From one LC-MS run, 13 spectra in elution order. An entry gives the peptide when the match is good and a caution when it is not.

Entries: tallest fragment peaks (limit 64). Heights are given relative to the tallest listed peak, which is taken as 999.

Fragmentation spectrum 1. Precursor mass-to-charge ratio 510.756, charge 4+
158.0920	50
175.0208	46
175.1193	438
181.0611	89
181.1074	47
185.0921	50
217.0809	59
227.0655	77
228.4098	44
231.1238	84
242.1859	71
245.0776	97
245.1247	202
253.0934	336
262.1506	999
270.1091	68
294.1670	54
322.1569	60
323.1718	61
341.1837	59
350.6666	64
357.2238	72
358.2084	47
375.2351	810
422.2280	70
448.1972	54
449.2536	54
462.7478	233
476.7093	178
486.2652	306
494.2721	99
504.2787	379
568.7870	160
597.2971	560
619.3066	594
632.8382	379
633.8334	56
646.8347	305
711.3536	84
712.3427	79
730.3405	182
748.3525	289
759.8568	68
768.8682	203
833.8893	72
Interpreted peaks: y1 +R at 175.1193, y2 +S at 262.1506, y3 +L at 375.2351, y4 +E at 504.2787, y5 +D at 619.3066, y6 +E at 748.3525, b2 +LK at 242.1859, b4 +HD at 494.2721, b7(2+) +HRH at 462.7478, b8(3+) +P at 341.1837, b9(2+) +D at 568.7870, b10(2+) +G at 597.2971, b11(2+) +V at 646.8347, b12(2+) +E at 711.3536, b13(2+) +D at 768.8682, y1-NH3 at 158.0920, y2-NH3 at 245.1247, y3-H2O at 357.2238, y3-NH3 at 358.2084, y4-H2O at 486.2652, y6-H2O at 730.3405, b13-H2O(2+) at 759.8568, ED-CO internal at 217.0809, ED-H2O internal at 227.0655, ED internal at 245.0776, HD internal at 253.0934, PDG internal at 270.1091, HR internal at 294.1670
Plausible peptides:
1) LKHDHRHPDGVEDELSR: 99%
Taxon: Caulobacter vibrioides

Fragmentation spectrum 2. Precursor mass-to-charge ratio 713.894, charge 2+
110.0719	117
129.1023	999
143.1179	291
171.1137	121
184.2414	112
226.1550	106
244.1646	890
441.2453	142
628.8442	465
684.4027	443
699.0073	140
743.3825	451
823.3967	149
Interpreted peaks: y2 +PK at 244.1646, y6 at 684.4027, y12(2+) at 628.8442, b2 +GI at 171.1137, b8 at 743.3825, y1-H2O at 129.1023, y2-H2O at 226.1550, b9-NH3 at 823.3967, a2 at 143.1179, PTNK internal at 441.2453
Plausible peptides:
1) GIGGGC(cam)KLPTNKPK: 60%

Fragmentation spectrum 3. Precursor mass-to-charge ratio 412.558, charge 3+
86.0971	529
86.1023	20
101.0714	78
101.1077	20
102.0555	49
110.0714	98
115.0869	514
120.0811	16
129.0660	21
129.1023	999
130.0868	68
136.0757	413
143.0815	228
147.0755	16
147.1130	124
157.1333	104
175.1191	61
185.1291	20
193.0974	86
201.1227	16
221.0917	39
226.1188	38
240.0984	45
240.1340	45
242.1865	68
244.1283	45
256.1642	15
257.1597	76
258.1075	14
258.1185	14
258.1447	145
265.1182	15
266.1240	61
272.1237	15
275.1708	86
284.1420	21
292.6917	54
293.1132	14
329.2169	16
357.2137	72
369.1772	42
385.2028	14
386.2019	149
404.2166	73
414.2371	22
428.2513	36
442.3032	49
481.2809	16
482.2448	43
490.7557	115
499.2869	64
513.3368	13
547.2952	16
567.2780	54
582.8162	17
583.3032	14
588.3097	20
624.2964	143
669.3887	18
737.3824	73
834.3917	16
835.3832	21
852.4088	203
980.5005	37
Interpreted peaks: y1 +K at 147.1130, y2 +Q at 275.1708, y3 +E at 404.2166, y4 +Y at 567.2780, y4(2+) at 284.1420, y5 +G at 624.2964, y6 +I at 737.3824, y7 +D at 852.4088, y8 +K at 980.5005, y8(2+) at 490.7557, y9(2+) +I at 547.2952, y10(2+) +A at 582.8162, b2 +AA at 143.0815, b3 +I at 256.1642, b5 +KD at 499.2869, b7 +IG at 669.3887, y1-H2O at 129.1023, y1-NH3 at 130.0868, y2-H2O at 257.1597, y2-NH3 at 258.1447, y3-H2O at 386.2019, y7-H2O at 834.3917, y7-NH3 at 835.3832, y8-NH3(2+) at 482.2448, b5-H2O at 481.2809, a2 at 115.0869, AI-CO internal at 157.1333, AI internal at 185.1291, GY-CO internal at 193.0974, GY internal at 221.0917, EQ-H2O internal at 240.0984, IK internal at 242.1865, KD internal at 244.1283, EQ internal at 258.1075, YE-CO internal at 265.1182, YE internal at 293.1132, IKD internal at 357.2137, KDIG internal at 414.2371, AIKD internal at 428.2513, L/I immonium at 86.0971, Q immonium at 101.0714, K immonium at 101.1077, E immonium at 102.0555, Y immonium at 136.0757
Plausible peptides:
1) AAIKDIGYEQK: 99%
Taxon: Caulobacter vibrioides

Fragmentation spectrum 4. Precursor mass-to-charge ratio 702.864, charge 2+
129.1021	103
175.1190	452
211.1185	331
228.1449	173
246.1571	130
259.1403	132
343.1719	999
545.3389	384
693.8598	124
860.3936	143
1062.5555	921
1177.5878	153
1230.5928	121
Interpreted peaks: y1 +R at 175.1190, y5 at 545.3389, y9 at 1062.5555, y10 +D at 1177.5878, b2 +AR at 228.1449, b3 +D at 343.1719, b7 at 860.3936, y2-NH3 at 259.1403, b2-NH3 at 211.1185, precursor-H2O(2+) at 693.8598
Plausible peptides:
1) ARDPYQELGVTR: 90%
Taxon: Caulobacter vibrioides

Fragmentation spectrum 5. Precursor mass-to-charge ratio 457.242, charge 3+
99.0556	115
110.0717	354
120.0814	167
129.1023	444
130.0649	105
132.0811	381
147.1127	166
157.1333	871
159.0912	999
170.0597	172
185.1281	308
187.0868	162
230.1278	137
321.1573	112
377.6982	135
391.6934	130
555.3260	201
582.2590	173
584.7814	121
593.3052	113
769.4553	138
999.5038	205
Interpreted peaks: y1 +K at 147.1127, y5 at 555.3260, y7 +TL at 769.4553, y9 +DD at 999.5038, y10(2+) +W at 593.3052, b2 +LA at 185.1281, y1-H2O at 129.1023, y10-NH3(2+) at 584.7814, a2 at 157.1333, H immonium at 110.0717, W immonium at 159.0912
Plausible peptides:
1) LAWDDTLHVTAK: 90%
Taxon: Caulobacter vibrioides

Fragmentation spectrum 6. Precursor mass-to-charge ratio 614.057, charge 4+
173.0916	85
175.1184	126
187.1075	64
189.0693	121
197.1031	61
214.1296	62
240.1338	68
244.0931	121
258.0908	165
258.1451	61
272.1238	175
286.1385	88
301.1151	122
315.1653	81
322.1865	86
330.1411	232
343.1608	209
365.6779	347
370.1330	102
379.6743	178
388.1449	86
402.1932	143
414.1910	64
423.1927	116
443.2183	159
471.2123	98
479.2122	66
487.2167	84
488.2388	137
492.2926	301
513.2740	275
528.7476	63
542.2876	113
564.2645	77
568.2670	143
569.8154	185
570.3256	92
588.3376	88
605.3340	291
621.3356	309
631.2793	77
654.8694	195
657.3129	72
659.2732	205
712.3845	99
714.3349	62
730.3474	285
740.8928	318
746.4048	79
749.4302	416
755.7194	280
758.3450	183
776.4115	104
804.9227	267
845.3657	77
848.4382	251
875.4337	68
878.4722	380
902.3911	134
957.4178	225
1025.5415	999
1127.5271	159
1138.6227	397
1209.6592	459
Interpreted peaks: y1 +R at 175.1184, y2 +F at 322.1865, y4 +GL at 492.2926, y5 +E at 621.3356, y6 +K at 749.4302, y7 +E at 878.4722, y8 +F at 1025.5415, y8(2+) at 513.2740, y9 +I at 1138.6227, y9(2+) at 569.8154, y10 +A at 1209.6592, y10(2+) at 605.3340, y11(2+) +V at 654.8694, y12(2+) +D at 712.3845, y13(2+) +G at 740.8928, y14(2+) +A at 776.4115, y15(2+) +G at 804.9227, y16(2+) +S at 848.4382, y21(3+) at 755.7194, b2 +GM at 189.0693, b4 +GR at 402.1932, b6 +PC(cam) at 659.2732, b6(2+) at 330.1411, b7 +V at 758.3450, b7(2+) at 379.6743, b8(2+) +S at 423.1927, b9 +G at 902.3911, b10(2+) +A at 487.2167, a6 at 631.2793, a7 at 730.3474, VS internal at 187.1075, GR internal at 214.1296, EK-H2O internal at 240.1338, AGD internal at 244.0931, PC(cam) internal at 258.0908, EK internal at 258.1451, GDV internal at 272.1238, DVA internal at 286.1385, GAGD internal at 301.1151, KEG internal at 315.1653, AGDV internal at 343.1608, RPC(cam) internal at 414.1910, GRPC(cam) internal at 471.2123
Plausible peptides:
1) GMGRPC(cam)VSGAGDVAIFEKEGLFR: 99%
Taxon: Caulobacter vibrioides

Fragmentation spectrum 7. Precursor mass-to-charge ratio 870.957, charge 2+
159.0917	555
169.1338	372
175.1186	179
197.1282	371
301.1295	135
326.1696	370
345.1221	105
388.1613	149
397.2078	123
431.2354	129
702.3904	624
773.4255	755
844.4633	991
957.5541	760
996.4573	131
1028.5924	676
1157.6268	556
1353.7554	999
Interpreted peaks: y1 +R at 175.1186, y4 +NAA at 431.2354, y7 +GTI at 702.3904, y8 +A at 773.4255, y9 +A at 844.4633, y10 +L at 957.5541, y11 +A at 1028.5924, y12 +E at 1157.6268, y14 +PV at 1353.7554, b3 +GGW at 301.1295, b4 +S at 388.1613, PV-CO internal at 169.1338, PV internal at 197.1282, PVE internal at 326.1696, PVEA internal at 397.2078, W immonium at 159.0917
Plausible peptides:
1) GGWSPVEALAAGTINAAR: 99%
Taxon: Caulobacter vibrioides

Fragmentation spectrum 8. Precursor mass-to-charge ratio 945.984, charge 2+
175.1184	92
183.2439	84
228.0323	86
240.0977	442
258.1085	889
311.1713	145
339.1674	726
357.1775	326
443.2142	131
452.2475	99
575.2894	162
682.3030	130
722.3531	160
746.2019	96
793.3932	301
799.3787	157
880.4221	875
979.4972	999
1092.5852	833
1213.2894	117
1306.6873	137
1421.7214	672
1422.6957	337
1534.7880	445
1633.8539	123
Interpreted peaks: y1 +R at 175.1184, y6 at 575.2894, y7 +F at 722.3531, y8 +A at 793.3932, y9 +S at 880.4221, y10 +V at 979.4972, y11 +I at 1092.5852, y13 +DV at 1306.6873, y14 +D at 1421.7214, y15 +I at 1534.7880, y16 +V at 1633.8539, b2 +EQ at 258.1085, b3 +V at 357.1775, b7 at 799.3787, b2-H2O at 240.0977, b3-H2O at 339.1674, b4-H2O at 452.2475, b6-H2O at 682.3030, VIDD internal at 443.2142
Plausible peptides:
1) EQVIDDVIVSAFGSAGQR: 99%
Taxon: Caulobacter vibrioides

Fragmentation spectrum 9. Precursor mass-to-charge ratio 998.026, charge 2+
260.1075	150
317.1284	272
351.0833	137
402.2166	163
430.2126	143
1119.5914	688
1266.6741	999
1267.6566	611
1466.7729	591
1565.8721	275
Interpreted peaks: y12 at 1119.5914, y13 +F at 1266.6741, y15 +TV at 1466.7729, y16 +V at 1565.8721, b2 +MQ at 260.1075, b3 +G at 317.1284, b4 +L at 430.2126, a4 at 402.2166
Plausible peptides:
1) MQGLVTVFGGSGFVGGQVVR: 90%
Taxon: Caulobacter vibrioides

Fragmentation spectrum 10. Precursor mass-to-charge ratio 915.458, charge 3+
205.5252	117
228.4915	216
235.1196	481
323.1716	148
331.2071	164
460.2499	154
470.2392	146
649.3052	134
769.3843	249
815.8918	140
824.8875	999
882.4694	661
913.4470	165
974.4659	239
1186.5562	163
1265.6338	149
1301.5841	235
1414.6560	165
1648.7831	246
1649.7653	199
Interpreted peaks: y3 +GVR at 331.2071, y4 +E at 460.2499, y7 +PPD at 769.3843, y9 +GS at 913.4470, y11 +WS at 1186.5562, y12 +D at 1301.5841, y13 +I at 1414.6560, y15 +PH at 1648.7831, y15(2+) at 824.8875, y18(2+) +LAD at 974.4659, y24(2+) at 1265.6338, y15-H2O(2+) at 815.8918, PH internal at 235.1196, PGPA internal at 323.1716, PGPAF internal at 470.2392
Plausible peptides:
1) ITPGPAFLLADPHIDWSGSPPDEGVR: 90%
Taxon: Caulobacter vibrioides

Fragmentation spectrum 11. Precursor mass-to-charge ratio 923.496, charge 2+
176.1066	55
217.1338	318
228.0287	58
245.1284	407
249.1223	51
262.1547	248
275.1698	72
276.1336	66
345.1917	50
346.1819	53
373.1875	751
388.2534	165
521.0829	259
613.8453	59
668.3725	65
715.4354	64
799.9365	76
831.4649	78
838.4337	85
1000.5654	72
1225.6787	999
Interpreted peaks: y3 +GAK at 275.1698, y4 +L at 388.2534, y7 +VID at 715.4354, y10 +GLD at 1000.5654, y12 +PQ at 1225.6787, b2 +FT at 249.1223, b3 +P at 346.1819, y13-H2O(2+) at 668.3725, PFQ internal at 373.1875
Plausible peptides:
1) FTPFQPQGLDVIDLGAK: 90%
Taxon: Caulobacter vibrioides

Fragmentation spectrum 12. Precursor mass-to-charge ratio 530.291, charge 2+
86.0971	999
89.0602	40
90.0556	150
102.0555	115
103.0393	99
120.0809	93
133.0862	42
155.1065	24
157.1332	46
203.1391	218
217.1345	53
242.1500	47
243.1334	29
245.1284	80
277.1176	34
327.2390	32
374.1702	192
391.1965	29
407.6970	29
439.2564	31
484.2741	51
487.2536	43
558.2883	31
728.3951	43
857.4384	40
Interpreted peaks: y1 +A at 90.0556, y2 +L at 203.1391, b3 +LAG at 242.1500, b5 +LE at 484.2741, b7 +PF at 728.3951, b8 +E at 857.4384, y5-H2O at 558.2883, a2 at 157.1332, PF-CO internal at 217.1345, LE internal at 243.1334, PF internal at 245.1284, FE internal at 277.1176, EPF internal at 374.1702, LEPF internal at 487.2536, L/I immonium at 86.0971, E immonium at 102.0555, F immonium at 120.0809
Plausible peptides:
1) LAGLEPFELA: 99%
Taxon: Caulobacter vibrioides

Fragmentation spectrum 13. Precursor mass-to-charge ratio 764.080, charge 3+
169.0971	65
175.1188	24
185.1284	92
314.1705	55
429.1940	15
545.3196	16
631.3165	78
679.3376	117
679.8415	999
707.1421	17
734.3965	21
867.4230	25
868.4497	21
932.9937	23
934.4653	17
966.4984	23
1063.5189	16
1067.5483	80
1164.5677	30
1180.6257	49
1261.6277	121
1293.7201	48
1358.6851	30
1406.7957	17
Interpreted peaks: y1 +R at 175.1188, y8 at 867.4230, y9 +V at 966.4984, y10 +T at 1067.5483, y11 +L at 1180.6257, y12 +L at 1293.7201, y13 +I at 1406.7957, b2 +IA at 185.1284, b3 +E at 314.1705
Plausible peptides:
1) IAELGAAEEILLTVSSEGFGKR: 90%
Taxon: Caulobacter vibrioides

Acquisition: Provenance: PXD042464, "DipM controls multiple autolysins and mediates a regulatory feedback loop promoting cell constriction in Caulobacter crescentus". The sample was prepared from Caulobacter vibrioides. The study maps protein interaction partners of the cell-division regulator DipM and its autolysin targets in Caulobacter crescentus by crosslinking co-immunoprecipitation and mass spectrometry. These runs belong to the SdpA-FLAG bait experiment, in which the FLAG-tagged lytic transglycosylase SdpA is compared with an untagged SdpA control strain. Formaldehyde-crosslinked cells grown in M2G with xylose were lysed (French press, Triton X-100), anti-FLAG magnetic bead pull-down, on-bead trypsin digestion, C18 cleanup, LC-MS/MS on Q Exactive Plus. Experimental condition: strain: NA1000 derivative; material: cells; extract: anti-FLAG co-immunoprecipitation after formaldehyde crosslinking. Digest: trypsin. Acquisition details: instrument Q Exactive Plus, fragmentation HCD.